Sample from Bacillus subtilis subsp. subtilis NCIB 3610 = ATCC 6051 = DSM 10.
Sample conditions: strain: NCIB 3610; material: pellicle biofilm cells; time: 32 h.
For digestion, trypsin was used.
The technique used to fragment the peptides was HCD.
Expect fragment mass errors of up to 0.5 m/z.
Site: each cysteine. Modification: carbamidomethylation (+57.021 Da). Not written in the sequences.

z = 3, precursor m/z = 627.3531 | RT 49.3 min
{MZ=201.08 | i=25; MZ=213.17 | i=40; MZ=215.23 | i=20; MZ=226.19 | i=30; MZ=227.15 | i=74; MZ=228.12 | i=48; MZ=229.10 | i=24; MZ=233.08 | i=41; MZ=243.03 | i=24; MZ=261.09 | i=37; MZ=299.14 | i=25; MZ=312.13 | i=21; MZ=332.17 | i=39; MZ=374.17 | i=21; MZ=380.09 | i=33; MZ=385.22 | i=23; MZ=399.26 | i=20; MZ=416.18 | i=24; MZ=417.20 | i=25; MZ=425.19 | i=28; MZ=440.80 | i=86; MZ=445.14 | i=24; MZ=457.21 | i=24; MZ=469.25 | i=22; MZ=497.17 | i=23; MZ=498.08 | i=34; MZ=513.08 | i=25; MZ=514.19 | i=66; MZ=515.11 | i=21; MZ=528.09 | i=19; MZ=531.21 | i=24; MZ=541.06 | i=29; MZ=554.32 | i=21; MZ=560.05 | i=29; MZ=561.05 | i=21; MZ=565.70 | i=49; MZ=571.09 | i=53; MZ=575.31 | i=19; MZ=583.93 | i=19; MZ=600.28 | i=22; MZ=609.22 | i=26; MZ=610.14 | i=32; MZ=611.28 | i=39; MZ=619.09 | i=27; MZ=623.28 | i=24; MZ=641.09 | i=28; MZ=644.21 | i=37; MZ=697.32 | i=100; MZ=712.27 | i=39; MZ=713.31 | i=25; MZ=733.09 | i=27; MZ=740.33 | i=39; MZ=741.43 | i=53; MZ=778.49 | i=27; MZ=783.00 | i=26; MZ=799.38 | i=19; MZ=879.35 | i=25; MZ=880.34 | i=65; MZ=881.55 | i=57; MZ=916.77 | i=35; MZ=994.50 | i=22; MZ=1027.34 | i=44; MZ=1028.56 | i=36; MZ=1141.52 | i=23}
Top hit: RWNPSVPQSVENIILK (0.85)
Modified residues: none | Chemical formula: C85H138N24O24 | Bond coverage: 4 of 15 | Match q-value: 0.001 | Protein: Serine/threonine-protein kinase PrkC (prkC, O34507) | Location: 232-247 | Taxon: Bacillus subtilis | Precursor neutral mass: 1879.037 Da
Matched peaks:
457.21	b3+
469.25	y4-NH3+
554.32	b4+
571.09	y10++
600.28	y5+
623.28	b5-H2O+
641.09	b11++ or b5+
712.27	y13++
740.33	b6+